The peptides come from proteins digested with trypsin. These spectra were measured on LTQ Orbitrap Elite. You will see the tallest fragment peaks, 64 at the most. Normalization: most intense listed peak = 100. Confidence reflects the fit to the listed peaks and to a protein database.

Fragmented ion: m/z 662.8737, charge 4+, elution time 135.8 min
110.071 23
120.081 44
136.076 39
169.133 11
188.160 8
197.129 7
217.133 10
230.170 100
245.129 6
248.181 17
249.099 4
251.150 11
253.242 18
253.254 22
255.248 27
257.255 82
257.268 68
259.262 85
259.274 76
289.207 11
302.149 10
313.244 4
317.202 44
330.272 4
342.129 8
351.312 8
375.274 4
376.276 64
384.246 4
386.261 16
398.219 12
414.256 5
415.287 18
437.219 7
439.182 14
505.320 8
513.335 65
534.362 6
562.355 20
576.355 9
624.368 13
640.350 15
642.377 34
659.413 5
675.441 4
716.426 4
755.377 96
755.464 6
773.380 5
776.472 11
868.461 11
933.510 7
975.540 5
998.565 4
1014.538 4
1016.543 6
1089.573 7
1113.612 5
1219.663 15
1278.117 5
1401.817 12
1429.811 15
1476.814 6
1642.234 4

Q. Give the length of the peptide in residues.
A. Length: 17 residues.

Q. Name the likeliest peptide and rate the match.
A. {"[+229.1629]-SPPEDIFGK[+229.1629]PFGYIEHK[+229.1629]": "99%"}

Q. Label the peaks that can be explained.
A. [(376.276, "y1"), (513.335, "y2"), (642.377, "y3"), (755.464, "y4"), (975.540, "y6"), (1219.663, "y8"), (317.202, "b1"), (414.256, "b2"), (640.350, "b4"), (755.377, "b5"), (868.461, "b6"), (1429.811, "b9"), (624.368, "y3-H2O"), (289.207, "a1"), (386.261, "a2"), (1401.817, "a9"), (217.133, "int(PF-CO)"), (245.129, "int(PF)"), (302.149, "int(PFG)"), (342.129, "int(PED)"), (415.287, "int(GK[+229.1629])"), (439.182, "int(PPED)"), (562.355, "int(FGK[+229.1629])"), (675.441, "int(IFGK[+229.1629])"), (110.071, "imm(H)"), (120.081, "imm(F)"), (136.076, "imm(Y)"), (230.170, "whole tag")]

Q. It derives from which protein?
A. Alpha-1,4-N-acetylglucosaminyltransferase (MGAL_10B079203, A0A8B6DR14), residues 239 to 255.

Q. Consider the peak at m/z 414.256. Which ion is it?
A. Assignment for m/z 414.256: b2, i.e. the first 2 residues (SP), charge 1+.

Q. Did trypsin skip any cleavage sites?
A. The peptide contains none.